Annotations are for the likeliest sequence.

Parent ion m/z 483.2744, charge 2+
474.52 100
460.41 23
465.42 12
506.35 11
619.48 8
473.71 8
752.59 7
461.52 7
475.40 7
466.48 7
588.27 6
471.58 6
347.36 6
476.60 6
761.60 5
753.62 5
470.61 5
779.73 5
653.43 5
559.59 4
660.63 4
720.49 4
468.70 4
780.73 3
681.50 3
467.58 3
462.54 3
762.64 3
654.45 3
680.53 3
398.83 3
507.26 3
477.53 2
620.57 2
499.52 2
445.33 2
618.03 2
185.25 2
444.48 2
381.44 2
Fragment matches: parent-H2O 2+ at 474.52 | y4 at 460.41 | b5 at 506.35 | b6 at 619.48 | y4 13C at 461.52 | y3 at 347.36 | y7 at 761.60 | y6 at 660.63 | b7 at 720.49 | y7 13C at 762.64 | b5 13C at 507.26 | b6 13C at 620.57
Hits:
* GFTTVLTAR	99%
Formula: C43H72N12O13
Monoisotopic mass: 964.5342 Da
Residues whose order the peaks leave open: G1-F2, T4-V5, A8-R9

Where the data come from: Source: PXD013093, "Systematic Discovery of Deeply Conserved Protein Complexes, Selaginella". Source organism: Selaginella moellendorffii. The sample: run type: fraction series; material: green tissue; extract: native protein extract, size exclusion chromatography; fraction: SEC fraction 04. Peptides were generated by digestion with trypsin. Instrument | Orbitrap Fusion Lumos. Fragment tolerance: 0.5 m/z.